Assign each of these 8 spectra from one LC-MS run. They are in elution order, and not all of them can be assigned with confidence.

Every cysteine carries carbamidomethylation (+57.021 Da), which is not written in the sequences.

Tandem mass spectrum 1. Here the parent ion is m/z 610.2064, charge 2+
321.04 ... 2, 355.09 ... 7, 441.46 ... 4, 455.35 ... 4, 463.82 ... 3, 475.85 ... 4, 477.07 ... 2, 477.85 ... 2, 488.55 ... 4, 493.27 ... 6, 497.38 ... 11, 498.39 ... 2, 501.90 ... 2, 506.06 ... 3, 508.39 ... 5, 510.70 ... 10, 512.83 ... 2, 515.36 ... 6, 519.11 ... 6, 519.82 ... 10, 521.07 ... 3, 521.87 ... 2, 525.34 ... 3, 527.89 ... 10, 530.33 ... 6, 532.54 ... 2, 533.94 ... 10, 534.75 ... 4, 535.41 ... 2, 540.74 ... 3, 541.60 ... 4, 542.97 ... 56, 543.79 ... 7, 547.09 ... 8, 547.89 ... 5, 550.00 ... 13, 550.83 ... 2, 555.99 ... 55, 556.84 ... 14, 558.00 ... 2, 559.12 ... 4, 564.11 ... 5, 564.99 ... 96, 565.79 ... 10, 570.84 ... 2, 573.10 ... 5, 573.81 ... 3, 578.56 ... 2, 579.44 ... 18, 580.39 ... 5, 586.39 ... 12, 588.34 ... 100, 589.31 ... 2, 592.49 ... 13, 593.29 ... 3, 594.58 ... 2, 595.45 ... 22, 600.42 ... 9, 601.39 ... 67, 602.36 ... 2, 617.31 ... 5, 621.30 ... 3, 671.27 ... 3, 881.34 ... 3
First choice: CCTKPESER and an iron(III) ion in place of three protons (+52.911 Da), position not fixed by the fragments
Chance of being right: 90%
Protein match: Albumin (ALB, P02769)
Location: 460-468
Taxon: Bos taurus
Labelled peaks: y4 = 573.10 | b2 = 321.04 | b4 = 550.00 | y7-H2O = 881.34 | prec-H2O++ = 601.39 | b4 isotope = 550.83

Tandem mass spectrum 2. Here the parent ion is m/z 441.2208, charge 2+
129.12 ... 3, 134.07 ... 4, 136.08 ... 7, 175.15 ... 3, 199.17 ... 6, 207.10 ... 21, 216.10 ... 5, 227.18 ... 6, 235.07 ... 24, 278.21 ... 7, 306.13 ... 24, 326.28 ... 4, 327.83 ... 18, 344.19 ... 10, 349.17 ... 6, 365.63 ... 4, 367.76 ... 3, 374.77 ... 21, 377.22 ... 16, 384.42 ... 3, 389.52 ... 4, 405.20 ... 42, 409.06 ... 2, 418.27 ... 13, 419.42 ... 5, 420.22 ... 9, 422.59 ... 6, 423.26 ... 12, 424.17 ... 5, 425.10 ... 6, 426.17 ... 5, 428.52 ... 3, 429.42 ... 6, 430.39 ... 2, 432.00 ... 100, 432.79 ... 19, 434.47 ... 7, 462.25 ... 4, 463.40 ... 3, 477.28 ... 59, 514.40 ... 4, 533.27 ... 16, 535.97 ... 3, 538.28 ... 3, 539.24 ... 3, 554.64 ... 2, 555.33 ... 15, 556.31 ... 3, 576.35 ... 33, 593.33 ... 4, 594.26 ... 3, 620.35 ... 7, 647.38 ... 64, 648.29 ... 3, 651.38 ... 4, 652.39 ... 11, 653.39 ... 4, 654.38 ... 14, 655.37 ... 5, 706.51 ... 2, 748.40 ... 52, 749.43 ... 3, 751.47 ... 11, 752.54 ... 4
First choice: AYAVGASKD
Chance of being right: 99%
Chemical formula: C38H60N10O14
Share of listed intensity explained: 67%
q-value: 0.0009
Protein match: Trehalose monomycolate exporter MmpL3 (mmpL3, P9WJV5)
Location: 497-505
Taxon: Mycobacterium tuberculosis
Labelled peaks: y1 = 134.07 | y3 = 349.17 | y4 = 420.22 | y5 = 477.28 | y6 = 576.35 | y7 = 647.38 | b2 = 235.07 | b3 = 306.13 | b4 = 405.20 | b5 = 462.25 | b6 = 533.27 | b7 = 620.35 | b8 = 748.40 | b8++ = 374.77 | a2 = 207.10 | a3 = 278.21 | a4 = 377.22 | prec-H2O++ = 432.00 | Imm-Y = 136.08 | y7 isotope = 648.29 | b8 isotope = 749.43

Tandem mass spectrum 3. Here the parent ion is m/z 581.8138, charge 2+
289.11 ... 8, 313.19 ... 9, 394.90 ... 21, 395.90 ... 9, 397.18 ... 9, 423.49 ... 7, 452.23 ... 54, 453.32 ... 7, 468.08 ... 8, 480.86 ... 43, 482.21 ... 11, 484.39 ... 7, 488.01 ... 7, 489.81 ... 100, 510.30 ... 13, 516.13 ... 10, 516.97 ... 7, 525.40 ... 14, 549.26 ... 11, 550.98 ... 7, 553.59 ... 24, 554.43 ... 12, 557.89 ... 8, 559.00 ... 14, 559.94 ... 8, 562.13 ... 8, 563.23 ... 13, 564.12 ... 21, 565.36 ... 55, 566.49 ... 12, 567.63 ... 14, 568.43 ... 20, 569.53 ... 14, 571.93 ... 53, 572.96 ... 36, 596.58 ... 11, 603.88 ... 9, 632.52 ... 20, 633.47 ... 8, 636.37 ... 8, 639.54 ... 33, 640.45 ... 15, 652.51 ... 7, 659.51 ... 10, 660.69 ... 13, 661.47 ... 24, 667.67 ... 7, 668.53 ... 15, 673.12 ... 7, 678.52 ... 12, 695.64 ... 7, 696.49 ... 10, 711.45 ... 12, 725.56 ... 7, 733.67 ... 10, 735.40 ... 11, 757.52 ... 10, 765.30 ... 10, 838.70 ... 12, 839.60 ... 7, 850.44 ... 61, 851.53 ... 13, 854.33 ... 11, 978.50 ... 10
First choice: LAQN(+0.98)GLIYNR
Chance of being right: 98%
Chemical formula: C51H83N15O16
Share of listed intensity explained: 36%
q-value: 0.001
Labelled peaks: y2 = 289.11 | y3 = 452.23 | y4 = 565.36 | y5 = 678.52 | y6 = 735.40 | y7 = 850.44 | y8 = 978.50 | y8++ = 489.81 | y9++ = 525.40 | b3 = 313.19 | b7 = 711.45 | b5-NH3 = 468.08 | y3 isotope = 453.32 | y4 isotope = 566.49 | y7 isotope = 851.53

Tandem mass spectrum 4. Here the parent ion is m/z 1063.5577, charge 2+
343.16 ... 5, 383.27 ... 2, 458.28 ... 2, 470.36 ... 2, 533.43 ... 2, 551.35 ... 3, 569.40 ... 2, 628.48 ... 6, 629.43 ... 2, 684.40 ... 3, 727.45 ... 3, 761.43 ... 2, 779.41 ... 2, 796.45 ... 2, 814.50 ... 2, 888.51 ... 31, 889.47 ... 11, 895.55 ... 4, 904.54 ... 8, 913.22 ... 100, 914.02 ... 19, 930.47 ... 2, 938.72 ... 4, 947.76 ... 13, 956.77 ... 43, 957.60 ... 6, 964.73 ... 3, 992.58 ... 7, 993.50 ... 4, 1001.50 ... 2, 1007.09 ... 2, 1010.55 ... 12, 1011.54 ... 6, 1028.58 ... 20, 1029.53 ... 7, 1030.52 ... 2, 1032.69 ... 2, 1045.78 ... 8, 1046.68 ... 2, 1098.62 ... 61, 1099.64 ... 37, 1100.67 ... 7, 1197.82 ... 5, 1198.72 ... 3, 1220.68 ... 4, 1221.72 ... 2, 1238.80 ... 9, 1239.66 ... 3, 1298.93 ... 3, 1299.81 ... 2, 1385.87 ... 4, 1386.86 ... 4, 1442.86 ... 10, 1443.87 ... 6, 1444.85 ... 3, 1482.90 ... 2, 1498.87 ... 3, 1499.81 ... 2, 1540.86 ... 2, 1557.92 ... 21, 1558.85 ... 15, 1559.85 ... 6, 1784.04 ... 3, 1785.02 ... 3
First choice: LTSPGIN(+0.98)GSTVPLPYGLDPAR
Chance of being right: 98%
Chemical formula: C95H152N24O31
Share of listed intensity explained: 80%
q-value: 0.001
Protein match: Probable arabinosyltransferase B (embB, P9WNL7)
Location: 821-841
Taxon: Mycobacterium tuberculosis
Labelled peaks: y3 = 343.16 | y4 = 458.28 | y6 = 628.48 | y8 = 888.51 | y9 = 1001.50 | y10 = 1098.62 | y11 = 1197.82 | y12 = 1298.93 | y13 = 1385.87 | y14 = 1442.86 | y15 = 1557.92 | y18++ = 913.22 | y19++ = 956.77 | y20++ = 1007.09 | b6 = 569.40 | b7 = 684.40 | b11 = 1028.58 | b13 = 1238.80 | b15 = 1498.87 | b18 = 1784.04 | y15-NH3 = 1540.86 | y19-H2O++ = 947.76 | b6-H2O = 551.35 | b11-H2O = 1010.55 | b13-H2O = 1220.68 | y6 isotope = 629.43 | y8 isotope = 889.47 | b11 isotope = 1029.53 | y10 isotope = 1099.64 | y11 isotope = 1198.72 | b13 isotope = 1239.66 | y12 isotope = 1299.81 | y13 isotope = 1386.86 | y14 isotope = 1443.87 | b15 isotope = 1499.81 | y15 isotope = 1558.85 | b18 isotope = 1785.02

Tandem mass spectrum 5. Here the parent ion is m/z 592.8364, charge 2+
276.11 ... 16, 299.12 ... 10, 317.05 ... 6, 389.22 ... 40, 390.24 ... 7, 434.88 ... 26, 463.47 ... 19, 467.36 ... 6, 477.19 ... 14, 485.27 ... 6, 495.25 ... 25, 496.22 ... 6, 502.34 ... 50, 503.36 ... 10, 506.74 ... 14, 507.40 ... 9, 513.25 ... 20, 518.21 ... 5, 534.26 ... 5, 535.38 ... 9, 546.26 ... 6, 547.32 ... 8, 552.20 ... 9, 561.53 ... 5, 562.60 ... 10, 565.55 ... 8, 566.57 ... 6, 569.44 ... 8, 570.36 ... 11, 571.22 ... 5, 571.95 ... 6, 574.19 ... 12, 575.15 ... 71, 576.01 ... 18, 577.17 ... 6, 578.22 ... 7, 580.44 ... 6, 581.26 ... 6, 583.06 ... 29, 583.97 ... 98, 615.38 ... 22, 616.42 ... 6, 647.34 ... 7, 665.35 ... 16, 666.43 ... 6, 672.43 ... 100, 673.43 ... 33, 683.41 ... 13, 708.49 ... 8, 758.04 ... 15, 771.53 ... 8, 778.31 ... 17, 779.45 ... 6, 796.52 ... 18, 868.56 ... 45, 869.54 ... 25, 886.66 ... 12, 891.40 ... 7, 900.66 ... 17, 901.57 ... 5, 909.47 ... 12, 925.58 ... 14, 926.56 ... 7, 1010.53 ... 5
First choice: N(+0.98)GSGPVGLILTR
Chance of being right: 99%
Chemical formula: C51H89N15O17
Share of listed intensity explained: 68%
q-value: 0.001
Protein match: Transketolase (tkt, P9WG25)
Location: 541-552
Taxon: Mycobacterium tuberculosis
Labelled peaks: y2 = 276.11 | y3 = 389.22 | y4 = 502.34 | y5 = 615.38 | y6 = 672.43 | y7 = 771.53 | y8 = 868.56 | y8++ = 434.88 | y9 = 925.58 | y9++ = 463.47 | y10++ = 506.74 | y11++ = 535.38 | b4 = 317.05 | b6 = 513.25 | b7 = 570.36 | b8 = 683.41 | b9 = 796.52 | b10 = 909.47 | b11 = 1010.53 | b4-H2O = 299.12 | b6-H2O = 495.25 | b7-H2O = 552.20 | b8-H2O = 665.35 | b9-H2O = 778.31 | b10-H2O = 891.40 | prec-H2O++ = 583.97 | y3 isotope = 390.24 | y4 isotope = 503.36 | b7 isotope = 571.22 | y5 isotope = 616.42 | y6 isotope = 673.43 | y8 isotope = 869.54 | y9 isotope = 926.56

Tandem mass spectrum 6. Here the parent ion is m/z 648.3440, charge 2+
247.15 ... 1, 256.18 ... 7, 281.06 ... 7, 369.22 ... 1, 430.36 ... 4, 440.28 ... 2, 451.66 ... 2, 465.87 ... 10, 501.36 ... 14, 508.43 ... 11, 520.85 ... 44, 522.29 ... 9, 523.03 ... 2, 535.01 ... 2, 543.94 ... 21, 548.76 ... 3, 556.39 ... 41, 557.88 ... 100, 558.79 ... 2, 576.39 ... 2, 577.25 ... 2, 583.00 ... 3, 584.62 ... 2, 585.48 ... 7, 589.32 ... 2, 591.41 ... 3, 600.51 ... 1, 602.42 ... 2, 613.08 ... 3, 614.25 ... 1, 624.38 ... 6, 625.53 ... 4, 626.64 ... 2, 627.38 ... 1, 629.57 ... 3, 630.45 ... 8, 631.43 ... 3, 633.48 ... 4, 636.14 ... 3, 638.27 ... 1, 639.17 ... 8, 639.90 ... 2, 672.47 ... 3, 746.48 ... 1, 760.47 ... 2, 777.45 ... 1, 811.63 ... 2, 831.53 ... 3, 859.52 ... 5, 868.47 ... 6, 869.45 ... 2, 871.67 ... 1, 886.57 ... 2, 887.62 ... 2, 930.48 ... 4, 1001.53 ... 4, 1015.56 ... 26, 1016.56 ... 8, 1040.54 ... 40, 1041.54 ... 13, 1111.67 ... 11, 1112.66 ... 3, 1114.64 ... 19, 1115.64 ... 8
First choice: ALAPDRPFFVY
Chance of being right: 99%
Chemical formula: C64H90N14O15
Share of listed intensity explained: 70%
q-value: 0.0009
Protein match: Arylsulfatase AtsD (atsD, A0A2I7W4C5)
Location: 226-236
Taxon: Mycobacterium tuberculosis
Labelled peaks: y2 = 281.06 | y5 = 672.47 | y8 = 1040.54 | y8++ = 520.85 | y9 = 1111.67 | y9++ = 556.39 | y10++ = 613.08 | b3 = 256.18 | b6 = 624.38 | b8 = 868.47 | b9 = 1015.56 | b9++ = 508.43 | b10 = 1114.64 | b10++ = 557.88 | prec-H2O++ = 639.17 | b8 isotope = 869.45 | b9 isotope = 1016.56 | y8 isotope = 1041.54 | y9 isotope = 1112.66 | b10 isotope = 1115.64

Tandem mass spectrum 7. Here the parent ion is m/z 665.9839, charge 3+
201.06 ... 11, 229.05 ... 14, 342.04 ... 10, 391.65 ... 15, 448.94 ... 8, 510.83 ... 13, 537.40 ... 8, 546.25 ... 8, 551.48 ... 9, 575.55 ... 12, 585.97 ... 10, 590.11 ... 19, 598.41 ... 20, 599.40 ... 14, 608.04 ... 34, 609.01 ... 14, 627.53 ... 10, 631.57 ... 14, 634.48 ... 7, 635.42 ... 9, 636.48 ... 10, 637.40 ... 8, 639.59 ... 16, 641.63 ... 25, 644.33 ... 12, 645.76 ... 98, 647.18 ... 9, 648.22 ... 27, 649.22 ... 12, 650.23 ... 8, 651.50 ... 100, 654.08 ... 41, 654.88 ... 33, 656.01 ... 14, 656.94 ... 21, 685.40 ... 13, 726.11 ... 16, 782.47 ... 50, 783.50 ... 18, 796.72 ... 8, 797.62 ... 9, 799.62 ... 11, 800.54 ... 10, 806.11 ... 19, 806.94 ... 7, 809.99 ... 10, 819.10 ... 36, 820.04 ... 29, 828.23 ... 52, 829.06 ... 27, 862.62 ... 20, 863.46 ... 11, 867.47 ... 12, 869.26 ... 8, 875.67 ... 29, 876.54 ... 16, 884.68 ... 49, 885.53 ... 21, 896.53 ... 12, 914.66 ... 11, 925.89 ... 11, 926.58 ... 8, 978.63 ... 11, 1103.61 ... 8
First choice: DLLGFVDGTENPSGPIAIK, carrying an iron(III) ion in place of three protons (+52.911 Da) at an undetermined site
Chance of being right: 90%
Protein match: Dye-decolorizing peroxidase (dyp, I6Y4U9)
Location: 143-161
Taxon: Mycobacterium tuberculosis
Labelled peaks: y6 = 598.41 | y7 = 685.40 | y8 = 782.47 | y9 = 896.53 | y9++ = 448.94 | y14++ = 726.11 | y15++ = 799.62 | y16++ = 828.23 | y17++ = 884.68 | b2 = 229.05 | b3 = 342.04 | b5 = 546.25 | b11++ = 608.04 | b17++ = 869.26 | b18++ = 925.89 | y16-H2O++ = 819.10 | a2 = 201.06 | y8 isotope = 783.50

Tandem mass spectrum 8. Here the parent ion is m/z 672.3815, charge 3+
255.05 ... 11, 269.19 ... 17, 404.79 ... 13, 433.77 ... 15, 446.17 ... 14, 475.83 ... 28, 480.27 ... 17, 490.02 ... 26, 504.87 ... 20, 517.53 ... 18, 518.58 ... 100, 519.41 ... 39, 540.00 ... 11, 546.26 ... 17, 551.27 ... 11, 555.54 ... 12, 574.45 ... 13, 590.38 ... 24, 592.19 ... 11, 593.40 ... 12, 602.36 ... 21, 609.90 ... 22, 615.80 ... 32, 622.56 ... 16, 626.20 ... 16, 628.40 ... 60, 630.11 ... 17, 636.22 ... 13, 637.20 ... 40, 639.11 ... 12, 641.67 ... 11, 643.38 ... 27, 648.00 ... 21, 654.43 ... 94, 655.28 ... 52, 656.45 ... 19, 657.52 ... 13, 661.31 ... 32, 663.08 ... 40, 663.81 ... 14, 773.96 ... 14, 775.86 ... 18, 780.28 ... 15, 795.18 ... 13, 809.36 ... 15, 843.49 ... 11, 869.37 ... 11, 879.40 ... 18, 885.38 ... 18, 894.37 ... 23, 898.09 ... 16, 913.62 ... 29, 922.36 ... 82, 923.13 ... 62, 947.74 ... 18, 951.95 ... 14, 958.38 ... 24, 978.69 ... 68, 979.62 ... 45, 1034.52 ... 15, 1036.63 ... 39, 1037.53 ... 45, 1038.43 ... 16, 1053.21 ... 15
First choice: not identified

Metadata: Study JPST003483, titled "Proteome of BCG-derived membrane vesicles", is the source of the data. This one is from Mycobacterium tuberculosis variant bovis BCG. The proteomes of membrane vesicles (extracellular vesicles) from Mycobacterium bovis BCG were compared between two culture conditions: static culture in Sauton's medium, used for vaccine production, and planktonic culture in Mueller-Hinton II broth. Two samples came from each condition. Vesicle proteins (10 µg) separated by 12% SDS-PAGE, Coomassie stained, 4 gel pieces per lane excised, reduced, alkylated, trypsin in-gel digested; nanoLC-MS/MS on Orbitrap Velos Pro with Advance UHPLC. Sample conditions: strain: BCG; material: membrane vesicles; extract: SDS-PAGE in-gel tryptic digest. The protein sample was treated with trypsin for digestion. Spectrometer: LTQ Orbitrap Velos Pro. Fragments were measured at unit resolution, so match them within 0.5 m/z.